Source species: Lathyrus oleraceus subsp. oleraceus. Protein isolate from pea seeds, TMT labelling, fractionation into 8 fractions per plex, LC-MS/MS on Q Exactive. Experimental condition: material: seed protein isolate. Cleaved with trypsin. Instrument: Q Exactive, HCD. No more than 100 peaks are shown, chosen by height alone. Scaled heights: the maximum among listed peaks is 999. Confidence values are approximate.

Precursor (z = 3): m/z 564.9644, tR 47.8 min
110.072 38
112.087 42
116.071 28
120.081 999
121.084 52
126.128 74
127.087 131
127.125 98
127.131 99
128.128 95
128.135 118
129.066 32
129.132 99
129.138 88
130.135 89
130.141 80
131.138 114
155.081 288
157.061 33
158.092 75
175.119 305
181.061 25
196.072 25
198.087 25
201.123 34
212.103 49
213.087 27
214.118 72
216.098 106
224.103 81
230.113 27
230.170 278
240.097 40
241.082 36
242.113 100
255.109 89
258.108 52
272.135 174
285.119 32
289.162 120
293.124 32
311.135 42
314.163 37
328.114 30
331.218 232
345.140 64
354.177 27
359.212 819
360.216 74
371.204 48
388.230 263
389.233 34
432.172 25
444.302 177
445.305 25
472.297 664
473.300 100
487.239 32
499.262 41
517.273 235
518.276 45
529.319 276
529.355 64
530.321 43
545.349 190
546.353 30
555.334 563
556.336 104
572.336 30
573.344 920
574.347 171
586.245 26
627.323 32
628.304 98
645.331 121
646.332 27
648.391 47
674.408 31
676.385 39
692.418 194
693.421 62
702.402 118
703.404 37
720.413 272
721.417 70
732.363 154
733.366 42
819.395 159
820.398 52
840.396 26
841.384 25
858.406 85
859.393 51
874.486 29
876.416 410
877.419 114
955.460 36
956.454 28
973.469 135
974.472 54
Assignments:
mz,ion
112.087,imm. R-NH3
120.081,imm. F
121.084,imm. F 13C
126.128,tag reporter
127.087,int(PG-CO)
127.125,tag reporter
127.131,tag reporter
128.128,tag reporter
128.135,tag reporter
129.132,tag reporter
129.138,tag reporter
130.135,tag reporter
130.141,tag reporter
131.138,tag reporter
155.081,int(PG)
158.092,y1-NH3
175.119,y1
198.087,int(SQ-H2O)
214.118,int(VN)
216.098,int(SQ)
224.103,int(PGS-H2O)
230.113,int(QE-CO)
230.170,whole tag
240.097,int(QE-H2O)
242.113,int(PGS)
258.108,int(QE)
272.135,y2-NH3
289.162,y2
314.163,y5-H2O++
331.218,a1
345.140,int(SQE)
359.212,b1
360.216,b1 13C
371.204,y3-NH3
388.230,y3
389.233,y3 13C
432.172,int(SSQE)
444.302,a2
445.305,a2 13C
472.297,b2
473.300,b2 13C
487.239,y9++
499.262,y4-H2O
517.273,y4
518.276,y4 13C
545.349,a3
546.353,a3 13C
555.334,b3-H2O
556.336,b3-H2O 13C
573.344,b3
574.347,b3 13C
586.245,int(PGSSQE)
627.323,y5-H2O
628.304,y5-NH3
645.331,y5
646.332,y5 13C
692.418,a4
693.421,a4 13C
702.402,b4-H2O
703.404,b4-H2O 13C
720.413,b4
721.417,b4 13C
732.363,y6
733.366,y6 13C
819.395,y7
820.398,y7 13C
858.406,y8-H2O
859.393,y8-NH3
874.486,b6
876.416,y8
877.419,y8 13C
955.460,y9-H2O
973.469,y9
974.472,y9 13C
Best match: (tmt)-ELTFPGSSQEVNR (prob. 99%)
Bonds covered: 12 of 12
Measured neutral mass: 1691.871 Da
Order not shown by the fragments: none